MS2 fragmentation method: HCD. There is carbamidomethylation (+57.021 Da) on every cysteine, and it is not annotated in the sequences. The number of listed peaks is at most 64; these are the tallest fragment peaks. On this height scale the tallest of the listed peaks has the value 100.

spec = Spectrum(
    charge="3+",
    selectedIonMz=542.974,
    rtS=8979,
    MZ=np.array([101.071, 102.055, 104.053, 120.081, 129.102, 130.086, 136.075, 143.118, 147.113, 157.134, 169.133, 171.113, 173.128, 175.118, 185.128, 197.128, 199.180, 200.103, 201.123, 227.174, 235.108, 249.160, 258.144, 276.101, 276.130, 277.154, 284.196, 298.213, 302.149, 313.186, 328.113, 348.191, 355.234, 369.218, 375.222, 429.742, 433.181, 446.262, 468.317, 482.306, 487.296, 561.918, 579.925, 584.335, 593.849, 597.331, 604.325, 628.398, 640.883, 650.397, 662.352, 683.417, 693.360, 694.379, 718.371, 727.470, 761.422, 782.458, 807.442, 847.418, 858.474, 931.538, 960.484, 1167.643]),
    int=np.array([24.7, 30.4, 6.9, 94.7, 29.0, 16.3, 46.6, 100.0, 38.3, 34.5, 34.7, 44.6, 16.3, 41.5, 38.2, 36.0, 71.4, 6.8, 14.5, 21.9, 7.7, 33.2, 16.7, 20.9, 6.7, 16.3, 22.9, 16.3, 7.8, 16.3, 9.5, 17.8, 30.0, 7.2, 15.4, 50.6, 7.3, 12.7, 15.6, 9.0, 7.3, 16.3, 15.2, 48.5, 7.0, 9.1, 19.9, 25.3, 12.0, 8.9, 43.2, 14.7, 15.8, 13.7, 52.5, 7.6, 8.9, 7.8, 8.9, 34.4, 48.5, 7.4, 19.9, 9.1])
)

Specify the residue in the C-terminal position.
Lysine [K].

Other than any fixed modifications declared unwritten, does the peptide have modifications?
Yes. Modification(s): deamidation on Q15.

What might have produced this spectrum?
AVLALAQIENSAAVQ[Deamidated]K
Reliability: 99%

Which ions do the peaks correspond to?
Imm-Q at 101.071 | Imm-E at 102.055 | y1-H2O at 129.102 | y1-NH3 at 130.086 | a2 at 143.118 | y1 at 147.113 | b2 at 171.113 | y2-H2O at 258.144 | b3 at 284.196 | LAL internal at 298.213 | LAQ internal at 313.186 | b4 at 355.234 | y3 at 375.222 | y4 at 446.262 | b5 at 468.317 | y6 at 604.325 | y7 at 718.371 | y8 at 847.418 | y9 at 960.484

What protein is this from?
Guanylate-binding protein 1 (GBP1, P32455), residues 315 to 330; number of other genes with the same peptide: 1.

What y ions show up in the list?
y1, y3, y4, y6, y7, y8 and y9.

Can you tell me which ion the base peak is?
m/z 143.118 is assigned as a2, that is, the first 2 residues (AV), charge 1+, minus CO.